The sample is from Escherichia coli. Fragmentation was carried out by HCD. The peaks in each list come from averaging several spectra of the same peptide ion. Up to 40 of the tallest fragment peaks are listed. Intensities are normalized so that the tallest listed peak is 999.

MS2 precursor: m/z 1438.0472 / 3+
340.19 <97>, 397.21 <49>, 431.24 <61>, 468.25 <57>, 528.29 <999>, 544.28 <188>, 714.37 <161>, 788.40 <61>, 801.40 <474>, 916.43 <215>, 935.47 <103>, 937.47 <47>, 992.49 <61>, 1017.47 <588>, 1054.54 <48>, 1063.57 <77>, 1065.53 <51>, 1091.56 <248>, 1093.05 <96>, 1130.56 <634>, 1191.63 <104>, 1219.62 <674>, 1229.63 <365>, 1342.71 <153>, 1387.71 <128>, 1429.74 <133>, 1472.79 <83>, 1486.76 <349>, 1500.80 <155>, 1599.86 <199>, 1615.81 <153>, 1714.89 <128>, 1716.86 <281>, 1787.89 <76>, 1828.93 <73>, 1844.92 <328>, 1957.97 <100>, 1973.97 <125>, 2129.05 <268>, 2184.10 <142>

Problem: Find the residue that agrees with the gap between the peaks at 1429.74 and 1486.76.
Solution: Observed difference: 57.02. Matching residue: glycine (G). Residue mass: 57.02.

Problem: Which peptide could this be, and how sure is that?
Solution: AGSATRPFFGVQPALVDNEGNPLEGATEGSLVITDSWPGQAR
Conf.: 99%

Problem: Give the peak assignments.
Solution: 340.19 is int PLE | 397.21 is int PLEG | 431.24 is y4 | 468.25 is int PLEGA | 528.29 is y5 | 544.28 is b6 | 714.37 is y6 | 788.40 is b8 | 801.40 is y7 | 916.43 is y8 | 935.47 is b9 | 992.49 is b10 | 1017.47 is y9 | 1063.57 is a11 | 1091.56 is b11 | 1130.56 is y10 | 1191.63 is a12 | 1219.62 is b12 | 1229.63 is y11 | 1342.71 is y12 | 1387.71 is b14 | 1429.74 is y13 | 1472.79 is a15 | 1486.76 is y14 | 1500.80 is b15 | 1599.86 is b16 | 1615.81 is y15 | 1714.89 is b17 | 1716.86 is y16 | 1787.89 is y17 | 1828.93 is b18 | 1844.92 is y18 | 1957.97 is b19 | 1973.97 is y19 | 2129.05 is b21 | 2184.10 is y21

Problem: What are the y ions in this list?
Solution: y4, y5, y6, y7, y8, y9, y10, y11, y12, y13, y14, y15, y16, y17, y18, y19 and y21.